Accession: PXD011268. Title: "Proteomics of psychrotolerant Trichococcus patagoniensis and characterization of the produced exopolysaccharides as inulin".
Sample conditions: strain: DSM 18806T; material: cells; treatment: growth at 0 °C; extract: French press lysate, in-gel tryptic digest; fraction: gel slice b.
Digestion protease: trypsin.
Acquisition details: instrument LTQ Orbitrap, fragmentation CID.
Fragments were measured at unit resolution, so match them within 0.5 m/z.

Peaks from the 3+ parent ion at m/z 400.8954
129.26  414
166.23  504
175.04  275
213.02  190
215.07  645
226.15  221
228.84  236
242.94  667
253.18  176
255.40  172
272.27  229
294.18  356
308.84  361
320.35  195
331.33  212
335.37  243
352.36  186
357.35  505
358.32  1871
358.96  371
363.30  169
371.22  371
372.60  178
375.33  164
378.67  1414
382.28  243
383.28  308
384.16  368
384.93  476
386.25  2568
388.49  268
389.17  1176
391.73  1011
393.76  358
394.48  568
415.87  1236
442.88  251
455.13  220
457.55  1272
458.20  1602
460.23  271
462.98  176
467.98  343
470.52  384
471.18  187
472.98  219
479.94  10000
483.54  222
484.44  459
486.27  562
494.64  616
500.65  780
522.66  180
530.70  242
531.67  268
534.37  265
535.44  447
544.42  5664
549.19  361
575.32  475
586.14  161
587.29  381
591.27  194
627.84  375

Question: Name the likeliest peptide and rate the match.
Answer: IEKDAALERR (prob. 0.99)

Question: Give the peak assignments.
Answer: 175.04 = y1 | 331.33 = y2 | 358.32 = y6++ | 415.87 = y7++ | 458.20 = a4 | 460.23 = y3 | 479.94 = y8++ | 486.27 = b4 | 544.42 = y9++

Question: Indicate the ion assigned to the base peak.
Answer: The peak at m/z 479.94 comes from y8++, that is, the last 8 residues (KDAALERR), charge 2+.